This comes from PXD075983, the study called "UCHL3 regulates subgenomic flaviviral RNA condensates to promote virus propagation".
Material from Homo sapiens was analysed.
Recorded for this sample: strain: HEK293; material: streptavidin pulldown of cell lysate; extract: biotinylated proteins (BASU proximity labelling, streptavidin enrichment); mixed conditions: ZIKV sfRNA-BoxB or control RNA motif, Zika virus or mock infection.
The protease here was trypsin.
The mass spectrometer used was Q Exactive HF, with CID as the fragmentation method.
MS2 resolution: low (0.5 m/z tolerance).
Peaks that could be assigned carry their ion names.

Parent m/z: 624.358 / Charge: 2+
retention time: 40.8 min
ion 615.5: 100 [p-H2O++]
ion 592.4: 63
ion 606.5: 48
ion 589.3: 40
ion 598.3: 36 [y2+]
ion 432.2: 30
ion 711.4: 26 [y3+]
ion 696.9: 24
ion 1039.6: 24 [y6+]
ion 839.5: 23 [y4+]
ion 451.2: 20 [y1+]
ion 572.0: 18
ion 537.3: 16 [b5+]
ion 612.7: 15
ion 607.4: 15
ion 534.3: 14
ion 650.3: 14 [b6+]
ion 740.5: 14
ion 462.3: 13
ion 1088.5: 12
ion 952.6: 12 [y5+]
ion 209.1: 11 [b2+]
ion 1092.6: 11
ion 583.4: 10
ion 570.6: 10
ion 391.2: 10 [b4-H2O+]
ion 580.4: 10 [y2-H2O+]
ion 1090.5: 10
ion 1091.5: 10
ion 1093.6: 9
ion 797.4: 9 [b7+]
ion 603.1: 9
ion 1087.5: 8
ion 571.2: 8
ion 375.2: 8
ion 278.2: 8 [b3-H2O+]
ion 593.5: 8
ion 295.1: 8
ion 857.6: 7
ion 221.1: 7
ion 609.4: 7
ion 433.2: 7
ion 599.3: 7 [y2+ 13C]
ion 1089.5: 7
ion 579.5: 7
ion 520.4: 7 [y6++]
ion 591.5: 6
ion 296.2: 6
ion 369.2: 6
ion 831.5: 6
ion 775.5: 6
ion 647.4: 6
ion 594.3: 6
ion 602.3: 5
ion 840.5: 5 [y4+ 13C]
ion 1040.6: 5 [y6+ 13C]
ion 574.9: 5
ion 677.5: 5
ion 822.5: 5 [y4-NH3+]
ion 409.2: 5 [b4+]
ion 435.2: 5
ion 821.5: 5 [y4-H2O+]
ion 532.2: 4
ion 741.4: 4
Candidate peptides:
  AHSIQIM[+15.9949]K[+304.2071]	confident
PTMs: oxidation on M7 and a TMTpro tag on K8
Chemical formula: C48[13C]7H95N13[15N]2O15S
Monoisotopic mass: 1246.7028 Da
Backbone bonds with an ion: 6 of 7
Protein match: Large ribosomal subunit protein eL20 (RPL18A, Q02543)
Position in protein: 121-128
Species: Homo sapiens
Order taken from the database: A1-H2